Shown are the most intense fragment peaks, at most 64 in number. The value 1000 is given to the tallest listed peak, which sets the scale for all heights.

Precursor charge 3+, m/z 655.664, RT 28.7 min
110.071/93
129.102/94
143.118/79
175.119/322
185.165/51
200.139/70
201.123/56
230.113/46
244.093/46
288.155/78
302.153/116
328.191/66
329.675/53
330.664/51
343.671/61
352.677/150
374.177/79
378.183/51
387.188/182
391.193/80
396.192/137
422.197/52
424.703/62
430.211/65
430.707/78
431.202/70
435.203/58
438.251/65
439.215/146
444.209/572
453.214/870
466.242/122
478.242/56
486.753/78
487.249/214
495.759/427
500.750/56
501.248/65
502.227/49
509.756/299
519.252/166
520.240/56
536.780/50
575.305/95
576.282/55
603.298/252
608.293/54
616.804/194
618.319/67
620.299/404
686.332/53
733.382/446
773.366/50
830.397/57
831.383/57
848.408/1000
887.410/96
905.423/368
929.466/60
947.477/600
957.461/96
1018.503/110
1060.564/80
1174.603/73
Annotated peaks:
110.071: Imm-H
175.119: y1
230.113: internal TQ
302.153: b5(2+)
343.671: b6-H2O(2+)
352.677: b6(2+)
387.188: b7-H2O(2+)
391.193: y3
396.192: b7(2+)
444.209: b8-H2O(2+)
453.214: b8(2+)
466.242: b4
500.750: b9-H2O(2+)
501.248: b9-H2O(2+) M+1
502.227: y4-NH3
509.756: b9(2+)
519.252: y4
575.305: a5
603.298: b5
608.293: b11-NH3(2+)
616.804: b11(2+)
620.299: y5
686.332: b6-H2O
733.382: y6
773.366: b7-H2O
830.397: y7-H2O
831.383: y7-NH3
848.408: y7
887.410: b8-H2O
905.423: b8
929.466: y8-H2O
947.477: y8
1018.503: b9
1060.564: y9
1174.603: y10
Proposed peptide: [Carbamidomethyl]-THGIHTSNIVDLTQTDR, 70% / TH[Carbamidomethyl]GIHTSNIVDLTQTDR, 5% / something else, 25%
Measured neutral mass: 1963.970 Da

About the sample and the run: The biological material was derived from Equus caballus. Conditions of this sample: material: embryo (conceptus). The enzyme used for digestion was trypsin. Instrument used: Q Exactive HF. Fragmentation used: HCD.